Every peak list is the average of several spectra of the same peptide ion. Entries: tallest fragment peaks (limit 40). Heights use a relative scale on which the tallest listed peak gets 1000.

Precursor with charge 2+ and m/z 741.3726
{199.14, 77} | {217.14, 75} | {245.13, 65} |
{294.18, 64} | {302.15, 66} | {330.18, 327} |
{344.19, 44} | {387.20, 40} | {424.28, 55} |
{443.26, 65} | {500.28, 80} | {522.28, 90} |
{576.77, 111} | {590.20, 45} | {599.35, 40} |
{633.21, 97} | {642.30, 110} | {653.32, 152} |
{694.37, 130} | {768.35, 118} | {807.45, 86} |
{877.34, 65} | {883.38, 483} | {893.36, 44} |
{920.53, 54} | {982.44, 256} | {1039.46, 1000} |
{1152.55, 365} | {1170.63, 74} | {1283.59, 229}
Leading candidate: VVMLGVDDMDIFK
How sure: confident, 99%
Modified residues: none; Molecular formula: C66H108N14O20S2; Monoisotopic mass: 1480.7306 Da; Cleavages seen: 9 of 12
Identified fragments: y(9)+ = 1039.46; y(7)+ = 883.38; y(10)+ = 1152.55; b(3)+ = 330.18; y(8)+ = 982.44; y(11)+ = 1283.59; y(5)+ = 653.32; y(6)+ = 768.35; y(10)++ = 576.77; y(11)++ = 642.30; y(4)+ = 522.28; b(5)+ = 500.28; b(2)+ = 199.14; int. ML-CO = 217.14; int. MLG = 302.15; int. ML = 245.13; b(4)+ = 443.26; y(2)+ = 294.18; int. VML = 344.19; b(6)+ = 599.35

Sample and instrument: Sample species: Zea mays. Fragmentation by CID.